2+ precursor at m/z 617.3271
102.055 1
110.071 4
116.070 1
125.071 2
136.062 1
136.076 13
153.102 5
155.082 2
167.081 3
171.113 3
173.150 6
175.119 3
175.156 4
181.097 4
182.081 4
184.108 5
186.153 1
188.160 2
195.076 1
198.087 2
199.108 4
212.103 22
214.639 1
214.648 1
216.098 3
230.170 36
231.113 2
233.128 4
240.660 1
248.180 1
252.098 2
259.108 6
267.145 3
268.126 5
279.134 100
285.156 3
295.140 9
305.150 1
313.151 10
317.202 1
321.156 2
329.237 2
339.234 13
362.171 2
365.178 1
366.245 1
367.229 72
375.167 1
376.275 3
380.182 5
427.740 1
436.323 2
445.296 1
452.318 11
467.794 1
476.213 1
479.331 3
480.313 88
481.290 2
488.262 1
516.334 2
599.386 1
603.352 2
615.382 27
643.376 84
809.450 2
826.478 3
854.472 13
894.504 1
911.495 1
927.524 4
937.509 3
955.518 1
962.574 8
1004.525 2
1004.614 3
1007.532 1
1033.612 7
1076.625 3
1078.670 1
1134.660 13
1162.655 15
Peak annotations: imm(H) = 110.071 | imm(Y) = 136.076 | internal TP-28 = 171.113 | internal TP-18 = 181.097 | y(1) = 182.081 | internal PN-28 = 184.108 | internal NT-18 = 198.087 | internal TP = 199.108 | internal PN = 212.103 | internal NT = 216.098 | cleaved tag = 230.170 | y(2) = 279.134 | internal PNT-18 = 295.140 | internal PNT = 313.151 | a(1) = 339.234 | y(3)-18 = 362.171 | b(1) = 367.229 | internal YPN = 375.167 | y(3) = 380.182 | b(5)(2+) = 427.740 | a(2) = 452.318 | y(4)-18 = 476.213 | b(2) = 480.313 | a(3) = 615.382 | b(3) = 643.376 | a(5) = 826.478 | b(5) = 854.472 | a(6) = 927.524 | b(6)-18 = 937.509 | b(6) = 955.518
Plausible peptides:
* (+229.16)-HLYPNTPY: 95%
Precursor error: +0.3 ppm | Cleavages seen: 6 of 7 | Protein match: DNA repair nuclease/redox regulator APEX1 (APEX1, P27695) | Species: Homo sapiens | Precursor neutral mass: 1232.640 Da | Cleavage: one end was not made by the enzyme

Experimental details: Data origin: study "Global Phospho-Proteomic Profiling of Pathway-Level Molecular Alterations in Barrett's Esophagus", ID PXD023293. Sample organism: Homo sapiens. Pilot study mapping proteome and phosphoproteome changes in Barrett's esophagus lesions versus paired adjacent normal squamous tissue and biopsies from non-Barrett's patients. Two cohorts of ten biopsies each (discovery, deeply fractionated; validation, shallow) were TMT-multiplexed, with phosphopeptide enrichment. Conditions of this sample: material: esophageal biopsy; multiplexed: Barrett's esophagus, paired adjacent normal and non-Barrett's control biopsies. Digestion was done with trypsin. Recorded on Q Exactive HF-X. Charge deconvolution was applied to those fragments whose charge was readable.